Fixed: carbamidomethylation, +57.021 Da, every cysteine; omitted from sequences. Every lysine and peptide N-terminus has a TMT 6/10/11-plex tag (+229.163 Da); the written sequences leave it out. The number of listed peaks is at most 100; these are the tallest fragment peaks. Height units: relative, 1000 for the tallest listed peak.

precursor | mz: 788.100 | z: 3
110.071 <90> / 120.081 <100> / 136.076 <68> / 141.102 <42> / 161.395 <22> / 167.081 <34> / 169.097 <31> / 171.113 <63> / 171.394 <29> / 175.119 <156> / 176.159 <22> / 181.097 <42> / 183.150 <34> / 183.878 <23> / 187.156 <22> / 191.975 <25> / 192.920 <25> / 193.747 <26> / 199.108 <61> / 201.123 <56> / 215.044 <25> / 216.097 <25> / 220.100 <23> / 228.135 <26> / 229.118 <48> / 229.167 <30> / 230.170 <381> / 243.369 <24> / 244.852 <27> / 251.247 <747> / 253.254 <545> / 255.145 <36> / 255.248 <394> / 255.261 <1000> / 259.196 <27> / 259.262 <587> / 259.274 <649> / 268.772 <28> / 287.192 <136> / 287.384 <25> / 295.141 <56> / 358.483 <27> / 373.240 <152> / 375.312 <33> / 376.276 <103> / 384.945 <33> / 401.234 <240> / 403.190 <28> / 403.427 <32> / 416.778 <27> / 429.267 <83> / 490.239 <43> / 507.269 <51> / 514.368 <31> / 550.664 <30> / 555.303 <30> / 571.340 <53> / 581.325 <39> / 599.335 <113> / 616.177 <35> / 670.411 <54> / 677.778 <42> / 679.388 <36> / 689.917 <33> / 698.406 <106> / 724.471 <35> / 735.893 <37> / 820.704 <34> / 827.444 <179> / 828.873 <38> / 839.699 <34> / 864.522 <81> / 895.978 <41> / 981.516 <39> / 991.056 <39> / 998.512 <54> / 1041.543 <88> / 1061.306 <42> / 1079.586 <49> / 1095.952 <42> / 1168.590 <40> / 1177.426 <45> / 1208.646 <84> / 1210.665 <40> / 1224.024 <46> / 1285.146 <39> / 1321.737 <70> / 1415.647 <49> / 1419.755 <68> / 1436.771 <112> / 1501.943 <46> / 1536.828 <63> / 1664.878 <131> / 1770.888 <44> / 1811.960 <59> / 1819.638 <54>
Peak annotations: y1 +R = 175.119, y4 +GQF = 507.269, y5 +K = 864.522, y8 +NTE = 1208.646, y9 +L = 1321.737, y10 +D = 1436.771, y12 +EV = 1664.878, y15++ +PTV = 981.516, b1 +G = 287.192, b2 +N = 401.234, b4 +PT = 599.335, b5 +V = 698.406, b6 +E = 827.444, b8 +VD = 1041.543, y4-NH3 = 490.239, y10-NH3 = 1419.755, b4-H2O = 581.325, a1 = 259.196, a2 = 373.240, a4 = 571.340, a5 = 670.411, F immonium = 120.081, tag ion = 230.170
Suggested sequence: GNPTVEVDLNTEKGQFR
Confidence in the match: 0.99
PTMs: only the fixed ones
Chemical formula: C97[13C]8H170N26[15N]2O33
Monoisotopic mass: 2361.2694 Da
Backbone bonds with an ion: 11 of 16
Species: Mytilus galloprovincialis
Neutral mass: 2361.278 Da

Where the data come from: In terms of species, the sample is from Mytilus galloprovincialis. Experimental condition: run type: fraction series; material: hemocytes; tmt mix: 5 control and 5 Vibrio splendidus infected pools; fraction: high pH fraction 4. Protein cleavage by trypsin. Instrument = LTQ Orbitrap Elite.